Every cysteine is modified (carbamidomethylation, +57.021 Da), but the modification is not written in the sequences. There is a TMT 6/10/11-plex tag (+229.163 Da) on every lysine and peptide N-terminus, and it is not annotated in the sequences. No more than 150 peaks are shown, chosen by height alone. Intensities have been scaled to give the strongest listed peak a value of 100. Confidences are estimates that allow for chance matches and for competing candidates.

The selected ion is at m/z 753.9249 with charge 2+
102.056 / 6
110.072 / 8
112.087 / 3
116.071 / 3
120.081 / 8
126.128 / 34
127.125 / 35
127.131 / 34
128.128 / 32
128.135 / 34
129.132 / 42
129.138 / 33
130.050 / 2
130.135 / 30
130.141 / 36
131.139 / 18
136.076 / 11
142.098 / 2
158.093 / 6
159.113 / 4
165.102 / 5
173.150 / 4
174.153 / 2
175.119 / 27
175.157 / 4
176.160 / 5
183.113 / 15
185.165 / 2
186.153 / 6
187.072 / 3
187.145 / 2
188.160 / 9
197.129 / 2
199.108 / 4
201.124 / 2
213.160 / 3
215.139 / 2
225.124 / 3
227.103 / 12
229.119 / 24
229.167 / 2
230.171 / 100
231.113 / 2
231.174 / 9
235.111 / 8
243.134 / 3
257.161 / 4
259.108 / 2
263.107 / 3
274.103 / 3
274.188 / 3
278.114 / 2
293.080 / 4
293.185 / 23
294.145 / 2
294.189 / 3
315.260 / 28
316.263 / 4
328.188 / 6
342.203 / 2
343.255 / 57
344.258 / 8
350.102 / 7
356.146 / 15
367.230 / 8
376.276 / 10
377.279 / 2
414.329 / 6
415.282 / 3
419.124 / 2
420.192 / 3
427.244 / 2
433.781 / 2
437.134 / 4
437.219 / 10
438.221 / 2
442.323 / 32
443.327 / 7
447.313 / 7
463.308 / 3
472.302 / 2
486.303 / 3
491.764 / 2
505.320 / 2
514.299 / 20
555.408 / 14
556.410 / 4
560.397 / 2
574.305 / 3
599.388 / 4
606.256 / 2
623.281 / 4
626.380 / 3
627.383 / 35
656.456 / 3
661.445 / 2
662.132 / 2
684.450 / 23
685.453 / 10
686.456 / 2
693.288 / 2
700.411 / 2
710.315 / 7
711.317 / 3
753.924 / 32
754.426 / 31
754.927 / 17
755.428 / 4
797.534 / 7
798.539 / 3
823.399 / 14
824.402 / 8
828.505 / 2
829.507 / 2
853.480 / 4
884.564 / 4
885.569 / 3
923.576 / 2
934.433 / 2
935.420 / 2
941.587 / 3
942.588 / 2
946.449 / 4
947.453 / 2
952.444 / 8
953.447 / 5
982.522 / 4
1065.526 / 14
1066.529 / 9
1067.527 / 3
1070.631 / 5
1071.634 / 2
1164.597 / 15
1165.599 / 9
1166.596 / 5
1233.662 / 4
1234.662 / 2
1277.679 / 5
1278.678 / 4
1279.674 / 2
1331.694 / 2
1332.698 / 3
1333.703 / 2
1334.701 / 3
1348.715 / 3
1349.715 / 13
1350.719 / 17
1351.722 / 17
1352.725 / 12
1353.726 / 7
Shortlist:
#1 LVLELSGEM[Dioxidation]VR, 0.90
Elemental formula: C62[13C]4H116N15[15N]O21S | Theoretical neutral mass: 1505.8326 Da | Mass error: +1.7 ppm | Bonds covered: 10 of 10 | Source protein: NADH dehydrogenase [ubiquinone] iron-sulfur protein 2, mitochondrial (Ndufs2, Q91WD5) | Protein's organism: Mus musculus | Precursor neutral mass: 1505.835 Da | Residues whose order the peaks leave open: none
Interpreted peaks:
cleaved tag: 230.171
b1: 343.255
tag reporter: 129.132
tag reporter: 130.141
tag reporter: 127.125
tag reporter: 127.131
tag reporter: 128.135
tag reporter: 126.128
tag reporter: 129.138
parent++: 753.924
tag reporter: 128.128
b2: 442.323
parent++ 13C: 754.426
tag reporter: 130.135
a1: 315.260
y1: 175.119
b4: 684.450
tag reporter: 131.139
parent++ 13C2: 754.927
y10: 1164.597
y9: 1065.526
b3: 555.408
y7: 823.399
b4 13C: 685.453
y3: 437.219
y10 13C: 1165.599
cleaved tag 13C: 231.174
y9 13C: 1066.529
y7 13C: 824.402
y8: 952.444
b1 13C: 344.258
b5: 797.534
y6: 710.315
b2 13C: 443.327
internal GEM[Dioxidation]: 350.102
a2: 414.329
y1-NH3: 158.093
E immonium: 102.056
b8: 1070.631
y10 13C2: 1166.596
y8 13C: 953.447
internal SGEM[Dioxidation]: 437.134
b3 13C: 556.410
b9: 1233.662
parent++ 13C3: 755.428
a1 13C: 316.263
b6: 884.564
y5: 623.281
y2-NH3: 257.161
b5 13C: 798.539
a4: 656.456
b6 13C: 885.569
internal SGE: 274.103
b7: 941.587
R-NH3 immonium: 112.087
y9 13C2: 1067.527
y2: 274.188
y6 13C: 711.317
y3-NH3: 420.192
y3 13C: 438.221
b8 13C: 1071.634
y6-NH3: 693.288
y8-H2O: 934.433
internal VLE: 342.203
b9 13C: 1234.662
b7-H2O: 923.576
y8-NH3: 935.420
b4 13C2: 686.456
b7 13C: 942.588
y5-NH3: 606.256

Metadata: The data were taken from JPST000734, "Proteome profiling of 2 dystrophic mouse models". Sample: Mus musculus. Conditions of this sample: strain: C57BL/6 background; material: tibialis anterior muscle; health: mixed: healthy and Duchenne muscular dystrophy models; multiplexed genotypes: wild type, mdx, mdx52 (3 mice each); fraction: IEF fraction 49. The digesting enzyme was trypsin. Peptides were fragmented with HCD and the spectra were recorded on Q Exactive.